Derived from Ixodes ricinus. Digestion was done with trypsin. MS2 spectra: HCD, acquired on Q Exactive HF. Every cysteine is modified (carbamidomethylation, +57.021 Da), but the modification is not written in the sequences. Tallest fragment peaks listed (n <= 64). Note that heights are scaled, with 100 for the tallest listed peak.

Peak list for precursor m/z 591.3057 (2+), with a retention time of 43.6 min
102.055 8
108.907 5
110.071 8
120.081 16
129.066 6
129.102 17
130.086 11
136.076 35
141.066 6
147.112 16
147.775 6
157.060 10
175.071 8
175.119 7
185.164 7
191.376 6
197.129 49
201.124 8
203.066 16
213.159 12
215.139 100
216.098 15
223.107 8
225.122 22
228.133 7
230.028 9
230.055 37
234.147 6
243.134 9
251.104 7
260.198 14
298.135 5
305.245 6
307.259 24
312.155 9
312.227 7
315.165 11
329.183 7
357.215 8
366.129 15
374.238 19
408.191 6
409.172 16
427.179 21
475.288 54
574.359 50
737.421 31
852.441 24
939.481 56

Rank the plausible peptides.
ELSDYVTNLK
Confidence in the match: 0.99
Other candidates: none close

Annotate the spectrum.
a1 102.055
y1-H2O 129.102
y1-NH3 130.086
immonium Y 136.076
y1 147.112
SD-CO internal 175.071
LS internal 201.124
SD internal 203.066
a2 215.139
TN internal 216.098
b2-H2O 225.122
NL internal 228.133
b2 243.134
y2 260.198
b3-H2O 312.155
VTN internal 315.165
TNL internal 329.183
y3-NH3 357.215
SDY internal 366.129
y3 374.238
b4-H2O 427.179
y4 475.288
y5 574.359
y6 737.421
y7 852.441
y8 939.481

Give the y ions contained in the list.
y1, y2, y3, y4, y5, y6, y7 and y8.

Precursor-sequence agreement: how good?
The error is -0.6 ppm relative to the theoretical m/z of 591.3061.

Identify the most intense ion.
The peak at m/z 215.139 is a2: the first 2 residues (EL), charge 1+, minus CO.

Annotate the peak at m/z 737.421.
Ion: y6. m/z: 737.421. Corresponds to the last 6 residues (YVTNLK), charge 1+.